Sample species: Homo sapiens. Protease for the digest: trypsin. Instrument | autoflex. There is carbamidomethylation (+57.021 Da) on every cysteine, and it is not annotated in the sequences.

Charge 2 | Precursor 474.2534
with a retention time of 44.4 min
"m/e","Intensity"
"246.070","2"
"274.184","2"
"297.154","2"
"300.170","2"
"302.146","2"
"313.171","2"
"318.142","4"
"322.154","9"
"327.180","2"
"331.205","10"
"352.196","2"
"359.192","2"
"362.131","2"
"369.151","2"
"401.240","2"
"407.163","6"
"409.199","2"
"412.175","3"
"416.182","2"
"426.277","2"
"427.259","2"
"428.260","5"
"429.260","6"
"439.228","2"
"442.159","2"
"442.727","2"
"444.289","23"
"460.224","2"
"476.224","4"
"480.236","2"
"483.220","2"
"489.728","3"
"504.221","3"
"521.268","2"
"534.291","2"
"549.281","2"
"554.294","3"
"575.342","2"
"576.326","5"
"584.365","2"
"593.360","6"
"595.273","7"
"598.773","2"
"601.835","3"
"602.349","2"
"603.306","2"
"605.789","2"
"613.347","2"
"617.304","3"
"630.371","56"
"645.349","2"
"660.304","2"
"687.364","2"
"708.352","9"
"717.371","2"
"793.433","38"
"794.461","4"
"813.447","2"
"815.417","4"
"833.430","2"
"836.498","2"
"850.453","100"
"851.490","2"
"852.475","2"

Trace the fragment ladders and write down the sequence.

At charge 2+, a precursor m/z of 474.2534 gives a neutral mass of 946.492 Da.

The y series is read from the C-terminus and starts from water plus a proton (19.018):
y2 274.184: +255.166 = a gap, perhaps R + V
y3 331.205: +57.021 = G
y4 444.289: +113.084 = L/I
y5 630.371: +186.082 = W
y6 793.433: +163.062 = Y
y7 850.453: +57.020 = G
Gap from the last y ion to MH+: 97.05 = P

b series, reading in from the N-terminus, initial value a proton (1.007):
b 318.142: +317.135 = a gap, perhaps M + W
b 504.221: +186.079 = W
b 617.304: +113.083 = L/I
MH+ minus water minus the last b ion: 312.18 = a gap consistent with R + R

That gives PGYWLG<255.166>; these steps do not settle the rest. Read L as L or I.

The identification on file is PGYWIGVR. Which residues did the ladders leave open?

VR accounts for the 255.166 gap (calc. 255.170).
The whole peptide comes to 946.502 Da, against 946.492 measured.

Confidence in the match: 99%
Ion assignments: {"850.453": "y7", "630.371": "y5", "793.433": "y6", "444.289": "y4", "331.205": "y3", "318.142": "b3", "476.224": "a4", "617.304": "b5", "504.221": "b4", "833.430": "y7-NH3", "613.347": "y5-NH3", "426.277": "y4-H2O", "300.170": "internal WI", "427.259": "y4-NH3", "274.184": "y2"}